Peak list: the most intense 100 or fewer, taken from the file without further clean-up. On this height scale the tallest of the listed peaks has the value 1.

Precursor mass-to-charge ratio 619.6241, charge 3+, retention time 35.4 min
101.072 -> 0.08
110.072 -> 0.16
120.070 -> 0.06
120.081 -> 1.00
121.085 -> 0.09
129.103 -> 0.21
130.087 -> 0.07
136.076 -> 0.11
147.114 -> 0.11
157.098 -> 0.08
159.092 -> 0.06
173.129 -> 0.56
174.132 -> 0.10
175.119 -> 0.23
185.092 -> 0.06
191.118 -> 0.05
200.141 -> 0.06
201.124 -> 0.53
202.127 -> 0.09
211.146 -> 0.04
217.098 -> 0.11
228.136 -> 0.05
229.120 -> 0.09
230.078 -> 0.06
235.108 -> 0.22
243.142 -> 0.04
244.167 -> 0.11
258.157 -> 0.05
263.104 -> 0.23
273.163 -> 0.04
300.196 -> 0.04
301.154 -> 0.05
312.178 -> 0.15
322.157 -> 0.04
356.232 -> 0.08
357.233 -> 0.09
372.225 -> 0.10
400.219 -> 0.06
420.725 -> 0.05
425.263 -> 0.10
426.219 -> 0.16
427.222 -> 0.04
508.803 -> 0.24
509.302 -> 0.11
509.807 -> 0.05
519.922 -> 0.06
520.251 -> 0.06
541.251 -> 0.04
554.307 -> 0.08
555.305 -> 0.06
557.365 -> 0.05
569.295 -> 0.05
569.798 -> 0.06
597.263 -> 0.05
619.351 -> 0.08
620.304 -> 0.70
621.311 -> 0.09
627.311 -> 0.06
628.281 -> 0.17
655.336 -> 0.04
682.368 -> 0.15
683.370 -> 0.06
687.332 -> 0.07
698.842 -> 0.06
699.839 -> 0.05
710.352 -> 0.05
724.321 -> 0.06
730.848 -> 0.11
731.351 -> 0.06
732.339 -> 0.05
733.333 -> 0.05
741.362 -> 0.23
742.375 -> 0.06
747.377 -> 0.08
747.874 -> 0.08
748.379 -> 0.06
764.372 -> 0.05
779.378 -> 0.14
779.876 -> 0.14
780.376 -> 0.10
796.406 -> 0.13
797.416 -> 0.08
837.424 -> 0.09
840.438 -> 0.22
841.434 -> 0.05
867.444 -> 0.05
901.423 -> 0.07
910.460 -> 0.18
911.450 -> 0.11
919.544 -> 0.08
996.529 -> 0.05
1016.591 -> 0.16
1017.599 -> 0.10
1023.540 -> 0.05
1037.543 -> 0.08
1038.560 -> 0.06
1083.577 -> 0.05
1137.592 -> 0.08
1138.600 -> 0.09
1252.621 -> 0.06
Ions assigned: 175.119 is y_1 +R | 312.178 is y_2 +H | 425.263 is y_3 +L | 554.307 is y_4 +E | 682.368 is y_5 +Q | 796.406 is y_6 +N | 910.460 is y_7 +N | 1023.540 is y_8 +L | 1137.592 is y_10 +GG | 569.295 is y_10^2 | 1252.621 is y_11 +D | 263.104 is b_2 +FD | 779.378 is y_6-NH3 | 732.339 is y_13-H2O^2 | 235.108 is a_2 | 228.136 is internal GGL | 230.078 is internal DGG | 101.072 is imm(Q) | 110.072 is imm(H) | 120.081 is imm(F) | 121.085 is imm(F) iso1 | 555.305 is y_4 iso1 | 569.798 is y_10^2 iso1 | 683.370 is y_5 iso1 | 780.376 is y_6-NH3 iso1 | 797.416 is y_6 iso1 | 1138.600 is y_10 iso1
Peptide matches:
  FDIDNDGGLNNQELHR: almost certain
Mods: none
Share of listed intensity explained: 34%
Cleavages seen: 11 of 15
Species: Saccharomyces cerevisiae
Order not fixed by the main ion series: F1-D2, I3-N5

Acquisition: Sample source (organism): Saccharomyces cerevisiae. The sample: material: mitochondria; genotype: wild type; method: Orbitrap Exploris 480, DDA positive mode. The peptides come from proteins digested with trypsin. The experiment used HCD for fragmentation.